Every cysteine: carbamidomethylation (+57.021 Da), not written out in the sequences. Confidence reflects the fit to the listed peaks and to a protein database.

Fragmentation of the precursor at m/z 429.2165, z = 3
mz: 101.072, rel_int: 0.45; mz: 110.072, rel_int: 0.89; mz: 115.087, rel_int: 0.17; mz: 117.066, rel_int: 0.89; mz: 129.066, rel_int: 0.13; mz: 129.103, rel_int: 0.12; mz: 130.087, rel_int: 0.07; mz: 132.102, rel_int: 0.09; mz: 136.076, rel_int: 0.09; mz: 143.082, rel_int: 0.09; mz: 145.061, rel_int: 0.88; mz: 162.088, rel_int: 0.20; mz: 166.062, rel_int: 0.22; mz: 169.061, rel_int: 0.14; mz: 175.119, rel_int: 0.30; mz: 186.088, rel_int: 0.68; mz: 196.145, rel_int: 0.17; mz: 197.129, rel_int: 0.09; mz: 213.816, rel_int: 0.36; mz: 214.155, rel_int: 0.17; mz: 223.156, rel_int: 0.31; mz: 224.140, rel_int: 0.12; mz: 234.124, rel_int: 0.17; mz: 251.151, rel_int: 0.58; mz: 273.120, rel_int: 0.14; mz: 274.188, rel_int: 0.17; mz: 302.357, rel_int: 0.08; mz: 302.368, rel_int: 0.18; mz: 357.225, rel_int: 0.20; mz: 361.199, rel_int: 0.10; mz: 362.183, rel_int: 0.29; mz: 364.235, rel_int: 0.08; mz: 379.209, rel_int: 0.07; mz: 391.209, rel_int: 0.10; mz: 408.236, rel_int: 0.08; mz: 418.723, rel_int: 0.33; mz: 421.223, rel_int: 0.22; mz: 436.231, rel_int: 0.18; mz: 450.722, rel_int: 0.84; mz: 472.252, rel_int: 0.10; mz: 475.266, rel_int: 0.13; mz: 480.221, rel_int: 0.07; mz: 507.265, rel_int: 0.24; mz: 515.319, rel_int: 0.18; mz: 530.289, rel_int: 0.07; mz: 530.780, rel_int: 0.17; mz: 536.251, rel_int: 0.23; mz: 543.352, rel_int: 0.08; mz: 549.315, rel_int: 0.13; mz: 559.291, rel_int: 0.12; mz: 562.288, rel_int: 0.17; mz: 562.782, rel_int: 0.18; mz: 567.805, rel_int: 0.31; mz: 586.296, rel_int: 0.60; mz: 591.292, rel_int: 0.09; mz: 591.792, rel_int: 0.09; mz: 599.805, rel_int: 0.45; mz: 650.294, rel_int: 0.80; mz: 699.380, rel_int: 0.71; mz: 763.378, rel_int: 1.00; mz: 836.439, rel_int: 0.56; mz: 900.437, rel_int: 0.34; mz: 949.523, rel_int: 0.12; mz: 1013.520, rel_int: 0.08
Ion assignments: y(1) = 175.119, y(2) = 274.188, y(3) = 421.223, y(4) = 536.251, y(5) = 650.294, y(6) = 763.378, y(7) = 900.437, y(7)++ = 450.722, y(8) = 1013.520, y(8)++ = 507.265, y(10)++ = 599.805, b(2) = 145.061, b(3) = 273.120, y(3)-CH4SO = 357.225, y(4)-CH4SO = 472.252, y(5)-CH4SO = 586.296, y(6)-CH4SO = 699.380, y(7)-CH4SO = 836.439, y(7)-CH4SO++ = 418.723, y(8)-CH4SO = 949.523, y(8)-CH4SO++ = 475.266, y(9)-H2O++ = 562.288, y(9)-NH3++ = 562.782, y(10)-CH4SO++ = 567.805, y(10)-NH3++ = 591.292, a(2) = 117.066, int GQ = 186.088, int IH-CO = 223.156, int IH = 251.151, int IHL = 364.235, int QIH = 379.209, int GQIH = 436.231, int HLND = 480.221, imm Q = 101.072, imm H = 110.072, y(10)-NH3++ isotope = 591.792
Peptide call: SGQIHLNDM(ox)VR
Match probability: 0.99
Calculated mass: 1284.6245 Da
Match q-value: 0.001
Order not fixed by the main ion series: none

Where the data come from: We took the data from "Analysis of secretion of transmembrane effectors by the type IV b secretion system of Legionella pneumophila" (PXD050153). Sample origin: Legionella pneumophila. Enzyme: trypsin. Acquisition details: instrument Q Exactive, fragmentation HCD.